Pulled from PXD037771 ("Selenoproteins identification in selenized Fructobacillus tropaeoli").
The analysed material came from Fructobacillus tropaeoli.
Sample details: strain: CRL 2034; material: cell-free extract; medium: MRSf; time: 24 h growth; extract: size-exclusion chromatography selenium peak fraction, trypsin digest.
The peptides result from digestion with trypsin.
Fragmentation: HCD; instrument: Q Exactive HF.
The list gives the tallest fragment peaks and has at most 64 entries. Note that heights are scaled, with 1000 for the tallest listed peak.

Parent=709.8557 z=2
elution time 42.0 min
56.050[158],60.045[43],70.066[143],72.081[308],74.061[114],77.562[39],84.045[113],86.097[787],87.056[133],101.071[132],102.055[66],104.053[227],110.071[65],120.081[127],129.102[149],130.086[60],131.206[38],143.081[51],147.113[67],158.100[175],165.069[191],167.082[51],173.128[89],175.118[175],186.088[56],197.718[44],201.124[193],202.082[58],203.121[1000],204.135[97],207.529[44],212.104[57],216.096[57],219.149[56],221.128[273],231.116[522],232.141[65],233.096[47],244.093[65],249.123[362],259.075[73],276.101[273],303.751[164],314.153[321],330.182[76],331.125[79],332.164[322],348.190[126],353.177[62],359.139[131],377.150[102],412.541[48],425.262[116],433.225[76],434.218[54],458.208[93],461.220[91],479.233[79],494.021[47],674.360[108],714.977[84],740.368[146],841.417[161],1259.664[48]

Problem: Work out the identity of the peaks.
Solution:
* 175.12 = y1
* 425.26 = y3
* 740.37 = y6
* 841.42 = y7
* 231.12 = b2
* 332.16 = b3
* 479.23 = b4
* 314.15 = b3-H2O
* 461.22 = b4-H2O
* 203.12 = a2
* 173.13 = internal-VT-CO
* 201.12 = internal-VT
* 221.13 = internal-TF-CO
* 249.12 = internal-TF
* 330.18 = internal-VTF-H2O
* 348.19 = internal-VTF
* 72.08 = V immonium
* 74.06 = T immonium
* 84.05 = E-H2O immonium
* 86.10 = L/I immonium
* 102.06 = E immonium
* 104.05 = M immonium
* 110.07 = H immonium
* 120.08 = F immonium

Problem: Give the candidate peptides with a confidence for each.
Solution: MVTFVTGEEHIR [0.99]

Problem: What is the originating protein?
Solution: Asparagine--tRNA ligase (asnS, A0A3F3H614), residues 411 to 422.

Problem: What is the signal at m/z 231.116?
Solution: You are looking at b2 at m/z 231.116, which corresponds to the first 2 residues (MV), charge 1+.

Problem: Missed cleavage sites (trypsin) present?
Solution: No site was missed.

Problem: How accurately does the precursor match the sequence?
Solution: The m/z calculates to 709.8585, so the error is -3.9 ppm.